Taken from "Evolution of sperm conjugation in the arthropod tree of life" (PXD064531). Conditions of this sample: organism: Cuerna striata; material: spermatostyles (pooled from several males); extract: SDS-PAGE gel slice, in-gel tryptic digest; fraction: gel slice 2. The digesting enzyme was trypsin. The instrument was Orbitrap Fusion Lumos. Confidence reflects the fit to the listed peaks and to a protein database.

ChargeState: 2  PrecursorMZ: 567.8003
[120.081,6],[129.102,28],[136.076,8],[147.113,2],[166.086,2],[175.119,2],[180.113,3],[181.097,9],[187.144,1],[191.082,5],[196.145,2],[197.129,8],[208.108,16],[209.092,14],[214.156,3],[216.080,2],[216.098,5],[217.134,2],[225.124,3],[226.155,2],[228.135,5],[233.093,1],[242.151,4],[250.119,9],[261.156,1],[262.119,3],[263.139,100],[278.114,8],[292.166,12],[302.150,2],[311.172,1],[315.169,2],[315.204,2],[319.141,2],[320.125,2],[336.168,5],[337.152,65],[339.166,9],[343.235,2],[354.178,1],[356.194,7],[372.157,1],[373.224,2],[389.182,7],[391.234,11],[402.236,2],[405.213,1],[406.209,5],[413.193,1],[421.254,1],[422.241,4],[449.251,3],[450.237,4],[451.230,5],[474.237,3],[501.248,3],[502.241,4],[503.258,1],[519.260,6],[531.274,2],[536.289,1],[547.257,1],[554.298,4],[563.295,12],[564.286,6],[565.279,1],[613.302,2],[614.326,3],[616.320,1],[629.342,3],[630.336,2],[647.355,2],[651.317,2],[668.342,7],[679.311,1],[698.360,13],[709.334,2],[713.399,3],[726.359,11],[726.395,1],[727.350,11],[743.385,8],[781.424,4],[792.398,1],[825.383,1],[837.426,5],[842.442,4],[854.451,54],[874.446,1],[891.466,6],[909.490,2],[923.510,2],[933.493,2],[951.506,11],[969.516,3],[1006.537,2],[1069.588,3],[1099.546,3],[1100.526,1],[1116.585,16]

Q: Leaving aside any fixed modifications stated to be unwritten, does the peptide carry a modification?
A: No, none to report.

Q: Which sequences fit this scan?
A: QPQLNYKPF, confident, 99%

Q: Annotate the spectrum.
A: 120.08 (immonium F), 136.08 (immonium Y), 166.09 (y1), 208.11 (b2-H2O), 209.09 (b2-NH3), 214.16 (QL-CO internal), 226.16 (KP internal), 228.14 (LN internal), 242.15 (QL internal), 250.12 (NY-CO internal), 263.14 (y2), 278.11 (NY internal), 292.17 (YK internal), 336.17 (b3-H2O), 337.15 (b3-NH3), 354.18 (b3), 356.19 (QLN internal), 373.22 (y3-H2O), 391.23 (y3), 406.21 (NYK internal), 449.25 (b4-H2O), 450.24 (b4-NH3), 503.26 (NYKP internal), 519.26 (QLNY internal), 536.29 (y4-H2O), 554.30 (y4), 563.30 (b5-H2O), 651.32 (y5-NH3), 668.34 (y5), 726.36 (b6-H2O), 781.42 (y6), 854.45 (b7-H2O), 909.49 (y7), 951.51 (b8-H2O), 969.52 (b8), 1006.54 (y8)